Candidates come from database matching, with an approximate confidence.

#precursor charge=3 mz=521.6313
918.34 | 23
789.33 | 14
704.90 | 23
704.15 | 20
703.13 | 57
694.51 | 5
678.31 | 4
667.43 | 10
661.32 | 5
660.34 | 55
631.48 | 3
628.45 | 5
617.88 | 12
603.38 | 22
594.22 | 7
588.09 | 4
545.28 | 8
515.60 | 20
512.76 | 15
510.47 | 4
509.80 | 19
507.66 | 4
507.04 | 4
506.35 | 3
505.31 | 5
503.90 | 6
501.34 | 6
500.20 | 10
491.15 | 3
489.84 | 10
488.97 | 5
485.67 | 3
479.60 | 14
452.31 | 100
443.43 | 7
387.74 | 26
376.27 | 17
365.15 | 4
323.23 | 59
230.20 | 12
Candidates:
1) [+229.1629]-VSEDEELRK[+229.1629] (99%)
Molecular formula: C61[13C]8H117N15[15N]2O23
Backbone bonds with an ion: 6 of 8
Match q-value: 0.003
Protein's organism: Homo sapiens
Order not shown by the fragments: S2-E3, L7-R8
Ions assigned: [(323.23, "y3++"), (376.27, "y1"), (387.74, "y4++"), (443.43, "y5-H2O++"), (452.31, "y5++"), (509.80, "y6++"), (515.60, "precursor-H2O+++"), (545.28, "b3"), (594.22, "b8++"), (617.88, "y8++"), (628.45, "y3-NH3"), (660.34, "b4"), (661.32, "b4 M+1"), (789.33, "b5"), (918.34, "b6")]

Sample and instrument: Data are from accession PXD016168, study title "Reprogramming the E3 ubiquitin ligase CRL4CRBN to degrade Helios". Species sampled: Homo sapiens. Experimental condition: run type: fraction series; strain: Jurkat; material: cells; health: T-cell acute lymphoblastic leukemia cell line; time: 4 hours; tmt channels: vehicle (DMSO) x3, ALV1 1 µM, ALV2 1 µM; fraction: 6. The digest was prepared with trypsin. Note that the data were acquired on Orbitrap Fusion Lumos with CID fragmentation. Fragment tolerance: 0.5 m/z.